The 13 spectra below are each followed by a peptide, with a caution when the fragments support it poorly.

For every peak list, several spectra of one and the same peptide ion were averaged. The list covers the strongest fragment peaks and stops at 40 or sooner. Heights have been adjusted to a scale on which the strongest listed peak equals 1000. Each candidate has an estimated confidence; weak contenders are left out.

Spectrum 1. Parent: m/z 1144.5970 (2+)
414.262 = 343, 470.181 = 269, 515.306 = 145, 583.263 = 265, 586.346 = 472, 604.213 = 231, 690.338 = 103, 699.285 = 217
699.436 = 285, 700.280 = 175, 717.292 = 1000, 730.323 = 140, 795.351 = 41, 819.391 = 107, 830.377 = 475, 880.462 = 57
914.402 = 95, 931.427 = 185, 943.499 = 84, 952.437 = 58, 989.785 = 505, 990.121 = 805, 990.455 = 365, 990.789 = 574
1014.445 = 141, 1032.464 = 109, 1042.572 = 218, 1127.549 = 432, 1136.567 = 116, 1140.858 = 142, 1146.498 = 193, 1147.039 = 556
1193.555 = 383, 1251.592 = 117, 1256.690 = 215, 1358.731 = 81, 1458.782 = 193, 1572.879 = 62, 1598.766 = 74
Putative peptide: AN(deam)SESNIITTITVDEIATPGLK (60%); alternatively ANSESN(deam)IITTITVDEIATPGLK (40%)
Assignments for the first candidate:
mz,ion
414.262,y4
515.306,y5
586.346,y6
699.436,y7
943.499,y9
1042.572,y10
1256.690,y12
1458.782,y14
604.213,b6
717.292,b7
830.377,b8
931.427,b9
1032.464,b10
699.285,b7-H2O
700.280,b7-NH3
914.402,b9-NH3
1014.445,b10-H2O
1127.549,b11-H2O

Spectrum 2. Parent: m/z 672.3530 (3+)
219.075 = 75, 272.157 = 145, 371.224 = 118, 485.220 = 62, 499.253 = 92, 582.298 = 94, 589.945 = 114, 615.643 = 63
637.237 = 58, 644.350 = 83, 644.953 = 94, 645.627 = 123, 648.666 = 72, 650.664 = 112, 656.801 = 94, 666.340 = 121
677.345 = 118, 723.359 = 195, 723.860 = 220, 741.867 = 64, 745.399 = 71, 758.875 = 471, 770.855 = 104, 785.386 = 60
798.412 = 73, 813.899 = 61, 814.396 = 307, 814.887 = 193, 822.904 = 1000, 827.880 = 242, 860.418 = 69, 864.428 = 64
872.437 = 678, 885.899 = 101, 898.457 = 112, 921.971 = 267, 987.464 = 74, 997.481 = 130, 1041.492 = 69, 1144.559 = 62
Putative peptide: ATVVQASTIFHDTPATLDK (99%)
Assignments:
mz,ion
644.350,y6
745.399,y7
860.418,y8
997.481,y9
723.359,y13++
758.875,y14++
822.904,y15++
872.437,y16++
921.971,y17++
648.666,y18+++
272.157,b3
371.224,b4
813.899,y15-H2O++
814.396,y15-NH3++
666.340,p-H2O+++
499.253,int(TIFH)
723.860,y13++ isotope
814.887,y15-NH3++ isotope

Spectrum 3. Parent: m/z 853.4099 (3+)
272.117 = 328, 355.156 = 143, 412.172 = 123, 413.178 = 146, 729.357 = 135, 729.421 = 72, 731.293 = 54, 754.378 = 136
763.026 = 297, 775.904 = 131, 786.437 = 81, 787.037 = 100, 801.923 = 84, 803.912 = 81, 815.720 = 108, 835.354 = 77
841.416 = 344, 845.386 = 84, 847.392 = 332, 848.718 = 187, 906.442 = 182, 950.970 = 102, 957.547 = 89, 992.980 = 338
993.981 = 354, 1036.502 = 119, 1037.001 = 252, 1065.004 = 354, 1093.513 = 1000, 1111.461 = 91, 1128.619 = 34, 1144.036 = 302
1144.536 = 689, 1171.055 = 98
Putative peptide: (ac)-ASATGGSSSEMAVDHATGLGTVEKPR (90%)
Assignments:
mz,ion
729.421,y6
786.437,y7
1128.619,y11
775.904,y15++
841.416,y16++
992.980,y19++
1036.502,y20++
1065.004,y21++
1093.513,y22++
763.026,y23+++
815.720,y25+++
272.117,b3
1144.036,b24++
1171.055,y24-NH3++
355.156,b4-H2O
412.172,b5-H2O
847.392,p-H2O+++
1037.001,y20++ isotope
1144.536,b24++ isotope

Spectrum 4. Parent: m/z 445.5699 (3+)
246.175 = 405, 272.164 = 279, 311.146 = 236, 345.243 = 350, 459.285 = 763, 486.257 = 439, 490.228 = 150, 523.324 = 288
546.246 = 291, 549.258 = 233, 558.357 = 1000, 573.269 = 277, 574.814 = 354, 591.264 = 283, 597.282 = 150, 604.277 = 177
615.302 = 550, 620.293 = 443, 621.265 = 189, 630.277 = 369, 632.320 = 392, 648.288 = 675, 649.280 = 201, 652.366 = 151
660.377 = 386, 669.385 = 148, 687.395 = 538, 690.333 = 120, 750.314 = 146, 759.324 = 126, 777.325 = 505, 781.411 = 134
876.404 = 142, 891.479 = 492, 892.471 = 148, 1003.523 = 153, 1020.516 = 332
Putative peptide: ADKEGFEVNVVK (99%)
Assignments:
mz,ion
246.175,y2
345.243,y3
459.285,y4
558.357,y5
687.395,y6
891.479,y8
1020.516,y9
574.814,y10++
632.320,y11++
648.288,b6
777.325,b7
876.404,b8
669.385,y6-H2O
630.277,b6-H2O
759.324,b7-H2O
620.293,a6
490.228,int(FEVN)
892.471,y8 isotope

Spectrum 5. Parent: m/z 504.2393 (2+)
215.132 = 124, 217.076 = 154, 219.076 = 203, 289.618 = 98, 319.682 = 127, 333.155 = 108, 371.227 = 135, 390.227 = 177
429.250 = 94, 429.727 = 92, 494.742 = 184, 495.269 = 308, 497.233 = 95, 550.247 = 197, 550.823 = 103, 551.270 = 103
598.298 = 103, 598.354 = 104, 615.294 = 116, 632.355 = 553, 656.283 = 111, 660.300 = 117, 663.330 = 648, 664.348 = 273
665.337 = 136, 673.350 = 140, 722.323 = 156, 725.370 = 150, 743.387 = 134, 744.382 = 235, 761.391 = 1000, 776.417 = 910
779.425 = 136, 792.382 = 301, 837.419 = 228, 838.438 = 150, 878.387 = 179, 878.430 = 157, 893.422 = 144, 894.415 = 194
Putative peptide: DMEEIGVSK (90%)
Assignments:
mz,ion
390.227,y4
632.355,y6
761.391,y7
743.387,y7-H2O
744.382,y7-NH3
219.076,a2

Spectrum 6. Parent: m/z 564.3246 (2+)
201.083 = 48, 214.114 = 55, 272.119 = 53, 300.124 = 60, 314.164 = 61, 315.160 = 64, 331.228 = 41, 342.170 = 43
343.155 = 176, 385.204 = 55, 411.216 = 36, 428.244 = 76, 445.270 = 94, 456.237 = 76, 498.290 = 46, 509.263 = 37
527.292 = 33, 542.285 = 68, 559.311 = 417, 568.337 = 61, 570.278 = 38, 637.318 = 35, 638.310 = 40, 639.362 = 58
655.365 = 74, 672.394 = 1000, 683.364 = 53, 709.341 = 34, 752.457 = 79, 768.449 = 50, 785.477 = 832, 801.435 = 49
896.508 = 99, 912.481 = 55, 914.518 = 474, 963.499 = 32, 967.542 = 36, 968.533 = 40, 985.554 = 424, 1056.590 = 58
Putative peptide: AAAEILNNALK (99%)
Assignments:
mz,ion
331.228,y3
445.270,y4
559.311,y5
672.394,y6
785.477,y7
914.518,y8
985.554,y9
1056.590,y10
214.114,b3
343.155,b4
456.237,b5
683.364,b7
428.244,y4-NH3
542.285,y5-NH3
655.365,y6-NH3
768.449,y7-NH3
896.508,y8-H2O
967.542,y9-H2O
968.533,y9-NH3
315.160,a4
201.083,int(AE)
272.119,int(AAE)
300.124,int(NNA)
314.164,int(AEI)
342.170,int(LNN)
385.204,int(AAEI)

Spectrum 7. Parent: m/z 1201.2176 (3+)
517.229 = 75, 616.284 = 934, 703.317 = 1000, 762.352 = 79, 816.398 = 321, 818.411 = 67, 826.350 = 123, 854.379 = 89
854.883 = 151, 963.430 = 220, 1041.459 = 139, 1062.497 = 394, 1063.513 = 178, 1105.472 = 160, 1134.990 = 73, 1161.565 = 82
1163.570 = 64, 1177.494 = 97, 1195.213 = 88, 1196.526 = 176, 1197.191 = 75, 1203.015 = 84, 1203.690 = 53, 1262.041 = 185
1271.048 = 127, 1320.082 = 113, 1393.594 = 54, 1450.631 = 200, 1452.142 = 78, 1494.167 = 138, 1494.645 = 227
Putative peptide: AIMSNEEFDNLKEELMWEGSSVVM(ox)LSPDEQK (90%)
Assignments:
mz,ion
616.284,y5
703.317,y6
816.398,y7
963.430,y8
1062.497,y9
1161.565,y10
854.379,y15++
517.229,b5
1105.472,b18++
1177.494,b20++
1320.082,b23++
1393.594,b24++
1262.041,b22-NH3++
854.883,y15++ isotope
1063.513,y9 isotope

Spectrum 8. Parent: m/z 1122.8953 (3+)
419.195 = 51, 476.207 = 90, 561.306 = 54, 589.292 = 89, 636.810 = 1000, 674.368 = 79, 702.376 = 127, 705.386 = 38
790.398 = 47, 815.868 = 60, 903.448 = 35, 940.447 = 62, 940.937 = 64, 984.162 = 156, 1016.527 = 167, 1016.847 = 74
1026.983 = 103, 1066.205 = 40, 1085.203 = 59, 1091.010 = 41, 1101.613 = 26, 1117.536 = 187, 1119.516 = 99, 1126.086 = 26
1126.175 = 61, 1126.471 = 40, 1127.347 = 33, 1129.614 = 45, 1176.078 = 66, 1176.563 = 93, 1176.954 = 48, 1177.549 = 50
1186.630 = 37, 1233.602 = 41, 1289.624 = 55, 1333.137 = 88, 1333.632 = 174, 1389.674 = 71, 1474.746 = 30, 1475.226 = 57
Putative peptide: DGFVGLLSNLIGETAHLQNDPPTYRPQEER (90%)
Assignments:
mz,ion
636.810,y10++
940.447,y15++
1091.010,y18++
1119.516,y19++
1176.078,y20++
1289.624,y22++
1333.137,y23++
1389.674,y24++
1474.746,y26++
419.195,b4
476.207,b5
589.292,b6
702.376,b7
903.448,b9
1016.527,b10
1129.614,b11
1186.630,b12
561.306,a6
1101.613,a11
940.937,y15++ isotope
1176.563,y20++ isotope
1333.632,y23++ isotope
1475.226,y26++ isotope

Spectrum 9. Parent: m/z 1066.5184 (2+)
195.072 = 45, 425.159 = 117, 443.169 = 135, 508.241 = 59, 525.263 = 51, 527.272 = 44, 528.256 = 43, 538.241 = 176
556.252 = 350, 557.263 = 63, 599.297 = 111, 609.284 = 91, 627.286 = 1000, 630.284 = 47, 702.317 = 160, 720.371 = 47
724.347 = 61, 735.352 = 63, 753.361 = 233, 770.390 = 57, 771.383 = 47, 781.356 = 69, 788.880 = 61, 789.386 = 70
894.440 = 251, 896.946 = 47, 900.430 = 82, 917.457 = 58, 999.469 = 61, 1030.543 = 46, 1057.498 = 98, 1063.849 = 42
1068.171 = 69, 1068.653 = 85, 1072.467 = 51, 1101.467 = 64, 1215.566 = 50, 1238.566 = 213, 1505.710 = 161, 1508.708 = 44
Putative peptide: DPETLAPGLPENAFATAFDR (90%)
Assignments:
mz,ion
508.241,y4
609.284,y5
1238.566,y11
1505.710,y14
753.361,y14++
788.880,y15++
443.169,b4
556.252,b5
627.286,b6
724.347,b7
781.356,b8
894.440,b9
195.072,b2-H2O
425.159,b4-H2O
538.241,b5-H2O
528.256,a5
599.297,a6
1057.498,p-H2O++
630.284,int(PENAFA)
557.263,b5 isotope
789.386,y15++ isotope

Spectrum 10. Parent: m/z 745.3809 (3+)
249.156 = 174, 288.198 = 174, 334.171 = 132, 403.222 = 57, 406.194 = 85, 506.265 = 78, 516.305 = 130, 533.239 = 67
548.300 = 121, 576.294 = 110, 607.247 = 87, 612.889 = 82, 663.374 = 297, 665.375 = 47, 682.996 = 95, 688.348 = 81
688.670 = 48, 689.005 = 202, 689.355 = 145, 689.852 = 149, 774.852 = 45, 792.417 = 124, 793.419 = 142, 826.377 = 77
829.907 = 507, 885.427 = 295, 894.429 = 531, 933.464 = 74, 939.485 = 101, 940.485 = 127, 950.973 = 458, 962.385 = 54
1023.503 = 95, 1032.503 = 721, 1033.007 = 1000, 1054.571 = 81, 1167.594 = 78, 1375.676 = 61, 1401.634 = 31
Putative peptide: AVYLEPWHADIFEFLDLR (99%)
Assignments:
mz,ion
288.198,y2
403.222,y3
516.305,y4
663.374,y5
792.417,y6
939.485,y7
1167.594,y9
1375.676,y11
688.348,y11++
829.907,y13++
894.429,y14++
950.973,y15++
1032.503,y16++
688.670,y16+++
334.171,b3
576.294,b5
885.427,y14-H2O++
1023.503,y16-H2O++
548.300,a5
406.194,int(YLE)
607.247,int(PWHAD)
1033.007,y16++ isotope

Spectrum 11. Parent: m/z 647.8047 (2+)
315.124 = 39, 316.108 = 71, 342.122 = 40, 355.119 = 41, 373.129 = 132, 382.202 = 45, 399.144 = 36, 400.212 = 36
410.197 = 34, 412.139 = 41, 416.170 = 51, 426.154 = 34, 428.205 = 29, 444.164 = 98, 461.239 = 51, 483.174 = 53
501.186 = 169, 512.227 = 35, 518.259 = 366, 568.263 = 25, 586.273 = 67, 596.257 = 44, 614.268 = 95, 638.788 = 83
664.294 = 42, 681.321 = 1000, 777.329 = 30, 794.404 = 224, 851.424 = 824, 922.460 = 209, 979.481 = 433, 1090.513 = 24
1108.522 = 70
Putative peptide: DAEGAGIYGSQAR (99%)
Assignments:
mz,ion
461.239,y4
518.259,y5
681.321,y6
794.404,y7
851.424,y8
922.460,y9
979.481,y10
1108.522,y11
316.108,b3
373.129,b4
444.164,b5
501.186,b6
614.268,b7
777.329,b8
664.294,y6-NH3
1090.513,y11-H2O
355.119,b4-H2O
426.154,b5-H2O
483.174,b6-H2O
596.257,b7-H2O
416.170,a5
586.273,a7
638.788,p-H2O++
315.124,int(EGAG)

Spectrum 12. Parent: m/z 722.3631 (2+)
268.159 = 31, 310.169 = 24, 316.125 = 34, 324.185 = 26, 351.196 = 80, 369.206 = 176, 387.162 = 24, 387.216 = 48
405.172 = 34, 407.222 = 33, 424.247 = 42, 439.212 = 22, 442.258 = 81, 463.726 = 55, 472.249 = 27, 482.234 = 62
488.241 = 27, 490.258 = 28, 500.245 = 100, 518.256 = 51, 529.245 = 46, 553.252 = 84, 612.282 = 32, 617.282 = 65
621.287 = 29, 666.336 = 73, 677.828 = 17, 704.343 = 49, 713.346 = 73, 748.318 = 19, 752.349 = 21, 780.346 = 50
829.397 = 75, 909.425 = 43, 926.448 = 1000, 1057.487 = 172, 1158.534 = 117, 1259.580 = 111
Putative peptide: ALTTMPYLNEYK (99%)
Assignments:
mz,ion
310.169,y2
439.212,y3
553.252,y4
666.336,y5
829.397,y6
926.448,y7
463.726,y7++
1057.487,y8
529.245,y8++
1158.534,y9
1259.580,y10
387.216,b4
518.256,b5
909.425,y7-NH3
621.287,y10-H2O++
677.828,y11-H2O++
268.159,b3-H2O
369.206,b4-H2O
500.245,b5-H2O
490.258,a5
713.346,p-H2O++
488.241,int(PYLN)
617.282,int(PYLNE)
780.346,int(PYLNEY)

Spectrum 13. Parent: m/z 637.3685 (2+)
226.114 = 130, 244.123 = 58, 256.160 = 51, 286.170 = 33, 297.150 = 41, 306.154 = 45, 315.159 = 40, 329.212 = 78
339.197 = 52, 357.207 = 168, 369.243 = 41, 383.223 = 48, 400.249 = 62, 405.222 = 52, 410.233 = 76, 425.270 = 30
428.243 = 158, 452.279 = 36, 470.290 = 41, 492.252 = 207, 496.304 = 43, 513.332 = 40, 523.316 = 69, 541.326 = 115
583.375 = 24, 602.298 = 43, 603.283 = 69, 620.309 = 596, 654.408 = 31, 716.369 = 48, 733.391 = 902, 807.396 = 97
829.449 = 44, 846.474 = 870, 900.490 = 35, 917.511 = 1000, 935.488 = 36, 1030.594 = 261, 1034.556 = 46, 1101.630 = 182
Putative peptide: ATALALLQSVMR (99%)
Assignments:
mz,ion
306.154,y2
405.222,y3
492.252,y4
620.309,y5
733.391,y6
846.474,y7
917.511,y8
1030.594,y9
1101.630,y10
244.123,b3
357.207,b4
428.243,b5
541.326,b6
654.408,b7
602.298,y5-H2O
603.283,y5-NH3
716.369,y6-NH3
829.449,y7-NH3
900.490,y8-NH3
226.114,b3-H2O
339.197,b4-H2O
410.233,b5-H2O
523.316,b6-H2O
329.212,a4
400.249,a5
513.332,a6
256.160,int(ALA)
286.170,int(TAL)
297.150,int(QSV-H2O)
315.159,int(QSV)
369.243,int(ALAL)

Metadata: organism=Zea mays. The peptide ions were fragmented by CID.